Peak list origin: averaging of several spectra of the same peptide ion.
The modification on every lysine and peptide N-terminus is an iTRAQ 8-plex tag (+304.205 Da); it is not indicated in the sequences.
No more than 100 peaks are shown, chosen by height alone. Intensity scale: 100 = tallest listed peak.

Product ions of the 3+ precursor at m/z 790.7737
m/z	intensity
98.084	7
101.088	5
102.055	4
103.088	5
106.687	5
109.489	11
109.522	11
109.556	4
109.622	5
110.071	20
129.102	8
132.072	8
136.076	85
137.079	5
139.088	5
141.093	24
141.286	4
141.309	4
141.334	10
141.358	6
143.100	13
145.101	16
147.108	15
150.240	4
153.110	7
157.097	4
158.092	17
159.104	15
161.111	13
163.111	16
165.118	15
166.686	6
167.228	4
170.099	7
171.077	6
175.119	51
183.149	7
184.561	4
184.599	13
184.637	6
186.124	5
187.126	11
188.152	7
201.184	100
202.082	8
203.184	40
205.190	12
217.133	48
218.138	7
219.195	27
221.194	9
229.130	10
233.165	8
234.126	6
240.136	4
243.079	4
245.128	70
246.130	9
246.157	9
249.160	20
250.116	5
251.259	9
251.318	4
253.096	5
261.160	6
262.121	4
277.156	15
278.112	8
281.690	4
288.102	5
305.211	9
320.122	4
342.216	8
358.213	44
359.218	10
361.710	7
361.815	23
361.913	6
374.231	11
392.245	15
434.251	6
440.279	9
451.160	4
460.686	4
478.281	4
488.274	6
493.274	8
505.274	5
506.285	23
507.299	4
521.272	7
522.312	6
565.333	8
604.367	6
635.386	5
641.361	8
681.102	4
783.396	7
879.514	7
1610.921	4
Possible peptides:
* SNYNFEKPFLYLAR [near certain, 99%]
Matched intensity: 28%
Bonds covered: 8 of 13
Order not shown by the fragments: Y3-N4, F5-K7, P8-F9, Y11-L12
Annotated peaks: 175.119 y_1; 246.157 y_2; 522.312 y_4; 635.386 y_5; 879.514 y_7; 392.245 b_1; 506.285 b_2; 783.396 b_4; 158.092 y_1-17; 229.130 y_2-17; 342.216 y_3-17; 505.274 y_4-17; 488.274 b_2-18; 641.361 a_3; 358.213 int PFL; 521.272 int PFLY; 102.055 imm(E); 136.076 imm(Y); 305.211 whole tag; 137.079 imm(Y) iso1; 359.218 int PFL iso1

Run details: Derived from Arabidopsis thaliana. Fragmentation technique: HCD.